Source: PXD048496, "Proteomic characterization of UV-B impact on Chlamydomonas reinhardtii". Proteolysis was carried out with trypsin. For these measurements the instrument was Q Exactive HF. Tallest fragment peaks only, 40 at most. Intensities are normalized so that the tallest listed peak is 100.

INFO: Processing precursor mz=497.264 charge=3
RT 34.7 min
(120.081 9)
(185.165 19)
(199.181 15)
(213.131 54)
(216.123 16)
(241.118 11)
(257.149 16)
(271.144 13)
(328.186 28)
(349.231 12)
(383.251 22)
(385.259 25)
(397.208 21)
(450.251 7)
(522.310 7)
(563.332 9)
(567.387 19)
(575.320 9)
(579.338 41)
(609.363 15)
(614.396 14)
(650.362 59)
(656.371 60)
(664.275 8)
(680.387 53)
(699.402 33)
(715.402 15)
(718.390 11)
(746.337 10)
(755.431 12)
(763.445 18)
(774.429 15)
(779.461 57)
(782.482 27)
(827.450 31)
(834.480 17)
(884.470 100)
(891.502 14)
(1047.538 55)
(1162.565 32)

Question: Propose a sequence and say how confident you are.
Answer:
* ILTDYGFTGHPLR | 99%

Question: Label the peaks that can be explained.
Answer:
385.259: y3
522.310: y4
579.338: y5
680.387: y6
827.450: y7
884.470: y8
1047.538: y9
1162.565: y10
199.181: a2
120.081: immonium F

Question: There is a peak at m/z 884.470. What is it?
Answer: m/z 884.470 is y8: the last 8 residues (GFTGHPLR), charge 1+.